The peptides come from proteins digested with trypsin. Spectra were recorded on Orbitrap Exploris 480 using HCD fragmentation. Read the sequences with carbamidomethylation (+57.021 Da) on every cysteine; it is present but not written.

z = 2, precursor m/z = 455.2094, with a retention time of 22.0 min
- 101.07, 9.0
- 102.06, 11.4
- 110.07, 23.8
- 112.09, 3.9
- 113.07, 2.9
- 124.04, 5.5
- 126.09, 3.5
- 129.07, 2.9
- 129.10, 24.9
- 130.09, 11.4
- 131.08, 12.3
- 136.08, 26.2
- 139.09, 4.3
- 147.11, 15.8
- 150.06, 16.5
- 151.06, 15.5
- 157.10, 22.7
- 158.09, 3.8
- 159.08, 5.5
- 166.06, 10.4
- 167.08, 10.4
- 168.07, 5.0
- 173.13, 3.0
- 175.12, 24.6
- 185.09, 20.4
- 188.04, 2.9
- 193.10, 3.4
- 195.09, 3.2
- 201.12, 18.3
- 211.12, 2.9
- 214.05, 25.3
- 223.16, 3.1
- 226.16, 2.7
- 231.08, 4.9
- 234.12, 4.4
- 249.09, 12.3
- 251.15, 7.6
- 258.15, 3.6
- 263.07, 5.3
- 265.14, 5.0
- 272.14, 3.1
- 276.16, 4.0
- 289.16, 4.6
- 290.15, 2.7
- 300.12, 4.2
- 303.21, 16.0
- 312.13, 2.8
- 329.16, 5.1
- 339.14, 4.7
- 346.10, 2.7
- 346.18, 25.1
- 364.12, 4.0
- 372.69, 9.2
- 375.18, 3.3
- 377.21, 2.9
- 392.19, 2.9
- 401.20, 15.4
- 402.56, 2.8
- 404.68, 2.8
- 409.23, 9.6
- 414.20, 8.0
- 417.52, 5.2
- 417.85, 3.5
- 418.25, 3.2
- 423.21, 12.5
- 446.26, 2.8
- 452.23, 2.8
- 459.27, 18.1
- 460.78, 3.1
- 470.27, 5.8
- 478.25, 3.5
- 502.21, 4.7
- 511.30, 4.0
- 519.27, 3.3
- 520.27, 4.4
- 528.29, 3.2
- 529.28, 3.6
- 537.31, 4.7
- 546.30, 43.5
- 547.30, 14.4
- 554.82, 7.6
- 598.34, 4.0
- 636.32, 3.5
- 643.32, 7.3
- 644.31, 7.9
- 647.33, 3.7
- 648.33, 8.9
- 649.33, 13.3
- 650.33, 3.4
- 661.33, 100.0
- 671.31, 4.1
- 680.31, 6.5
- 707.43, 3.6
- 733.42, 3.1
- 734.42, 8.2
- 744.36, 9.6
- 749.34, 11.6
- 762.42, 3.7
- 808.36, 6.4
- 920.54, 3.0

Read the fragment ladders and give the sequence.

The precursor at m/z 455.2094, charge 2+, has a neutral mass of 908.404 Da.

Reading from the C-terminal end, the y series starts at water plus a proton (19.018):
y1 175.12: +156.10 = R
y2 289.16: +114.04 = N
y3 346.18: +57.02 = G
y4 459.27: +113.09 = L/I
y5 546.30: +87.03 = S
y6 661.33: +115.03 = D
y7 808.36: +147.03 = M(+15.99)
Interval from the last y ion to the full peptide (MH+): 101.05 = T

Start at 1.007 (a proton) and follow the b series from the N-terminus:
b2 249.09: +248.08 = tentatively M(+15.99) + T, order unknown
b3 364.12: +115.03 = D

Match = TM[+15.9949]DSLGNR, mass (calc.) = 908.402 Da. The masses do not tell L from I, so that choice is not read from the ladders.

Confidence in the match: confident, 99%
Annotation:
m/z 175.12: y1
m/z 289.16: y2
m/z 346.18: y3
m/z 459.27: y4
m/z 546.30: y5
m/z 661.33: y6
m/z 808.36: y7
m/z 404.68: y7++
m/z 249.09: b2
m/z 364.12: b3
m/z 158.09: y1-NH3
m/z 272.14: y2-NH3
m/z 329.16: y3-NH3
m/z 528.29: y5-H2O
m/z 529.28: y5-NH3
m/z 265.14: y5-NH3++
m/z 643.32: y6-H2O
m/z 644.31: y6-NH3
m/z 744.36: y7-CH4SO
m/z 372.69: y7-CH4SO++
m/z 185.09: b2-CH4SO
m/z 231.08: b2-H2O
m/z 300.12: b3-CH4SO
m/z 346.10: b3-H2O
m/z 423.21: precursor-CH4SO++
m/z 258.15: internal SLG
m/z 112.09: immonium R-NH3